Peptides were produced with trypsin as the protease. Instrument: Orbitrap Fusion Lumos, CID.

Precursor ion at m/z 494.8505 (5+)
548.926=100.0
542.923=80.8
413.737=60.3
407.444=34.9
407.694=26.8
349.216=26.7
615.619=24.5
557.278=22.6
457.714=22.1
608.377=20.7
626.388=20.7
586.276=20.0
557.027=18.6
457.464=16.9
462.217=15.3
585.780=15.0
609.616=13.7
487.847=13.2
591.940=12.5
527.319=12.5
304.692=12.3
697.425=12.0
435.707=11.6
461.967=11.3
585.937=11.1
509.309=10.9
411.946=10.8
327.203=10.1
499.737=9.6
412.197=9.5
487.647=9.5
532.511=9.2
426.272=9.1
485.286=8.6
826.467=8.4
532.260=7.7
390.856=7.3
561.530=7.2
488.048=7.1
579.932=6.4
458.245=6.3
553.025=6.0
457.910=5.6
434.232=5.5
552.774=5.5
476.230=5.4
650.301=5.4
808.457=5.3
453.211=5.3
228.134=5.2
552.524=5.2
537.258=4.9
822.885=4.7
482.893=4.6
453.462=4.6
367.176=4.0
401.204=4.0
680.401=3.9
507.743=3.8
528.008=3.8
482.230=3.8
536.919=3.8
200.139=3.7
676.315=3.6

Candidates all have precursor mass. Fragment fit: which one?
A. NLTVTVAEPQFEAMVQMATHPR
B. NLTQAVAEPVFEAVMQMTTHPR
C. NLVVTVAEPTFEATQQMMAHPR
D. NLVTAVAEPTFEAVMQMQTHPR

Chosen: C (NLVVTVAEPTFEATQQMMAHPR). Matched ions (b and y): 1 for A, 1 for B, 18 for C and 2 for D.

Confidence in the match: 99%
Explained peaks: a2 200.139, b2 228.134, b3 327.203, y9³⁺ 367.176, y10³⁺ 390.856, TVAE internal 401.204, b4 426.272, y7²⁺ 435.707, y12³⁺ 482.893, y8²⁺ 499.737, b5-H2O 509.309, b5 527.319, y14³⁺ 548.926, y10²⁺ 585.780, y15³⁺ 591.940, b6-H2O 608.377, y16³⁺ 615.619, b6 626.388, y11²⁺ 650.301, b7-NH3 680.401, b7 697.425, b8-H2O 808.457, y14²⁺ 822.885, b8 826.467